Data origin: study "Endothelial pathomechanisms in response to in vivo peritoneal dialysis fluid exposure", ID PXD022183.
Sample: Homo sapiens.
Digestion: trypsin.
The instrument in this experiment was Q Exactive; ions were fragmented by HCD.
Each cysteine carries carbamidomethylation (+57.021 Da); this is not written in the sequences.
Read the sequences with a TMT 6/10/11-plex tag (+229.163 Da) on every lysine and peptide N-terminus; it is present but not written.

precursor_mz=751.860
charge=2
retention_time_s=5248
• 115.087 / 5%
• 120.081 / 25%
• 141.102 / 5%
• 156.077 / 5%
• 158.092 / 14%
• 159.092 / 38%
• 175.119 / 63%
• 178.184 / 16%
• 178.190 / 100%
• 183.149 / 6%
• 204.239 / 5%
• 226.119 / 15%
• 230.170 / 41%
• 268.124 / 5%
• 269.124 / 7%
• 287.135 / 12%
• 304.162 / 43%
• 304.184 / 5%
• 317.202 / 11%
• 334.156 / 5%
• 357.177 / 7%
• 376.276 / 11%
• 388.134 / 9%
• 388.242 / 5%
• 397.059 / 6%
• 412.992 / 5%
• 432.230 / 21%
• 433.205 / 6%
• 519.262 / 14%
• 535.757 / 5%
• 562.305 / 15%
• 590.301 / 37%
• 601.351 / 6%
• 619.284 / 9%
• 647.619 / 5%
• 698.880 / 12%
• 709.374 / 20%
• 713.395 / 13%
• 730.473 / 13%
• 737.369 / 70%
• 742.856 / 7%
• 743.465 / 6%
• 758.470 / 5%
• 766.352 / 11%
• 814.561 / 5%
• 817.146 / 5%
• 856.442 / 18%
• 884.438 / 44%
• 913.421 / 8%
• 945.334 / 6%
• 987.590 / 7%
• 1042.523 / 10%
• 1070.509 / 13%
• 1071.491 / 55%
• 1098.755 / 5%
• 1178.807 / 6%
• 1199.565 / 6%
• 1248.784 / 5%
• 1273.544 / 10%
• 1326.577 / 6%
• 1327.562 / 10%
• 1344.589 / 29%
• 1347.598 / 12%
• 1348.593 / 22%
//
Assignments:
- b(5), 737.37
- y(1), 175.12
- y(8), 1071.49
- b(6), 884.44
- y(2), 304.16
- tag ion, 230.17
- imm W, 159.09
- b(4), 590.30
- imm F, 120.08
- b(2), 432.23
- a(5), 709.37
- a(6), 856.44
- a(4), 562.31
- b(3), 519.26
- y(1)-NH3, 158.09
- b(7), 1070.51
- y(2)-NH3, 287.14
- b(1), 317.20
- y(5), 766.35
- a(7), 1042.52
- y(4), 619.28
- y(6), 913.42
- precursor-H2O(2+), 742.86
- y(3), 433.21
- b(8), 1199.57
- internal FW, 334.16
Possible identities:
- SDSAFFWEER 99%
Formula: C66[13C]4H96N15[15N]O21 | Bonds covered: 9 of 9 | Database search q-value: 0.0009 | Measured neutral mass: 1501.705 Da